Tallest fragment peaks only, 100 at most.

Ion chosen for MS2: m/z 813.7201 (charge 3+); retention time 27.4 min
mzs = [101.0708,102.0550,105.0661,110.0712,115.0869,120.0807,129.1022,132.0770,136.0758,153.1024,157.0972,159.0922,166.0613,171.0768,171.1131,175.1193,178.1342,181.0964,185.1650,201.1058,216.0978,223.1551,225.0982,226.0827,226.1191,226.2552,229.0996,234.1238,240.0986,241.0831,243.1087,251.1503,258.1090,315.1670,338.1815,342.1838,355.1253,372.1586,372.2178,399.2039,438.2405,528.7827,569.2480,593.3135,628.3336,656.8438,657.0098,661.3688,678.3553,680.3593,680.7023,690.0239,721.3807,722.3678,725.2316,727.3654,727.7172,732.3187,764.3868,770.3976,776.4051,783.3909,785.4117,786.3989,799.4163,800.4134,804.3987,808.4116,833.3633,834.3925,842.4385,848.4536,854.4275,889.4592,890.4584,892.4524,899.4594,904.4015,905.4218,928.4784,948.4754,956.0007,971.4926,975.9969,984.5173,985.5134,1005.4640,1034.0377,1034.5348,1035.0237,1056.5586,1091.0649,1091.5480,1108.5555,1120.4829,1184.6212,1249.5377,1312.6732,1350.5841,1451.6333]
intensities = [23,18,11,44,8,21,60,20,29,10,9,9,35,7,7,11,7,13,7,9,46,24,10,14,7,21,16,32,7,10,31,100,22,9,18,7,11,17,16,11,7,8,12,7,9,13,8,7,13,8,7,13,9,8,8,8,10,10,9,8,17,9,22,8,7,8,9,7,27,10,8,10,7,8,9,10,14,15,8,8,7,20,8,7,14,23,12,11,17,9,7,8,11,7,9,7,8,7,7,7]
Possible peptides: {"SQVSLSLSSVTTEDTATYYC[Carbamidomethyl]AR": "very high"}
Calculated mass: 2438.1271 Da | Explained intensity: 21% | Bond coverage: 13 of 21 | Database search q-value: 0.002
Annotated peaks: 101.0708 (immonium Q), 102.0550 (immonium E), 136.0758 (immonium Y), 175.1193 (y1), 216.0978 (b2), 315.1670 (b3), 569.2480 (y4), 732.3187 (y5), 785.4117 (b8-NH3), 833.3633 (y6), 889.4592 (b9), 890.4584 (b9 13C), 904.4015 (y7), 971.4926 (b10-NH3), 1005.4640 (y8), 1120.4829 (y9), 1249.5377 (y10), 1350.5841 (y11), 1451.6333 (y12)

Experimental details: The proteins had been digested by trypsin. Instrument used: Orbitrap Exploris 480.